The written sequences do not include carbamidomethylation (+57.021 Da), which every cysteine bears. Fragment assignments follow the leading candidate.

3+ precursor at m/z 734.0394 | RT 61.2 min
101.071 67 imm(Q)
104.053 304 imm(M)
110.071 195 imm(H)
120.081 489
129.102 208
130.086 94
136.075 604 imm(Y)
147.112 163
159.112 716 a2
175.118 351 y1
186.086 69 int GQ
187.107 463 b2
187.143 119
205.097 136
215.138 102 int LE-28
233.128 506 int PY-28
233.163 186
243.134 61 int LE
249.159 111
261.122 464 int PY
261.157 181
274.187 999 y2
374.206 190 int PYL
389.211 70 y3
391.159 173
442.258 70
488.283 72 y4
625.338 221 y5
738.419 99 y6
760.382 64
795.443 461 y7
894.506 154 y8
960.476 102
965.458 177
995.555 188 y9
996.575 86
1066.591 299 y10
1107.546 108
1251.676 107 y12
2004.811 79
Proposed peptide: SVMPYLEEGQATVGIHVDVR
Confidence in the match: 0.99
Modified residues: none; Monoisotopic mass: 2199.0994 Da; Explained intensity: 73%; Bond coverage: 12 of 19; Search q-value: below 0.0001; Source protein: Fluoroacetyl-CoA-specific thioesterase-like domain-containing protein (HMPREF9195_00681, A0AA87NR93); Measured neutral mass: 2199.096 Da

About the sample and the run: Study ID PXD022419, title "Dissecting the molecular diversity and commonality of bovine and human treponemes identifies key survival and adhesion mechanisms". Conditions of this sample: material: cell pellet. Protease for the digest: trypsin. Instrument: Q Exactive.